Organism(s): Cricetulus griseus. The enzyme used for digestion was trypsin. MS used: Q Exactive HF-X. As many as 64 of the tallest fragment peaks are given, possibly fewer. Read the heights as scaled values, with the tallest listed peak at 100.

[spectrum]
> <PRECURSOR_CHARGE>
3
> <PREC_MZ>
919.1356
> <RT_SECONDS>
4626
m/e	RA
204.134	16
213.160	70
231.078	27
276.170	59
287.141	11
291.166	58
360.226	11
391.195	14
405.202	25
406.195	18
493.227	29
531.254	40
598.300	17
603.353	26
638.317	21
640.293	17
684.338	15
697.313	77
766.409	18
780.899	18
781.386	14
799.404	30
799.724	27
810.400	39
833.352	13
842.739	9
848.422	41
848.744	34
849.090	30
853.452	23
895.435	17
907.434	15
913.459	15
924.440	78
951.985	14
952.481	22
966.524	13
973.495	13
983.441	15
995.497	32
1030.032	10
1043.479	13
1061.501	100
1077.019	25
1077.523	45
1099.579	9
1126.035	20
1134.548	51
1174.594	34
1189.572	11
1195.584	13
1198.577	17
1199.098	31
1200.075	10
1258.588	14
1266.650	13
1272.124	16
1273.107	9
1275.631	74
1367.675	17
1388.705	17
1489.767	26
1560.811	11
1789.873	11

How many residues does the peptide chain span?
25 amino acid residues.

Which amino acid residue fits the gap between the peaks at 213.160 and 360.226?
Measured gap 147.066 versus residue mass 147.068: a match to phenylalanine (F).

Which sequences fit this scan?
1. VLFKN(+0.98)YSLNDATITLHNIGFSDSGK	confident, 98%

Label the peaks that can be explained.
204.13 (y(2)); 213.16 (b(2)); 276.17 (int FK); 291.17 (y(3)); 360.23 (b(3)); 391.20 (int FKN(+0.98)); 406.20 (y(4)); 493.23 (y(5)); 531.25 (y(10)++); 598.30 (b(10)++); 603.35 (b(5)); 638.32 (y(12)++); 640.29 (y(6)); 684.34 (b(12)++); 697.31 (y(7)); 766.41 (b(6)); 780.90 (y(15)++); 810.40 (y(8)); 848.42 (y(23)+++); 853.45 (b(7)); 895.44 (y(17)++); 913.46 (prec-NH3+++); 924.44 (y(9)); 951.99 (y(18)++); 952.48 (y(18)++ M+1); 966.52 (b(8)); 973.50 (b(17)++); 995.50 (y(19)++); 1030.03 (b(18)++); 1043.48 (y(10)-H2O); 1061.50 (y(10)); 1077.02 (y(20)++); 1077.52 (y(20)++ M+1); 1126.04 (y(21)-NH3++); 1134.55 (y(21)++); 1174.59 (y(11)); 1189.57 (y(22)-H2O++); 1195.58 (b(10)); 1198.58 (y(22)++); 1258.59 (y(12)-NH3); 1266.65 (b(11)); 1272.12 (y(23)++); 1275.63 (y(12)); 1367.68 (b(12)); 1388.71 (y(13)); 1489.77 (y(14)); 1560.81 (y(15)); 1789.87 (y(17))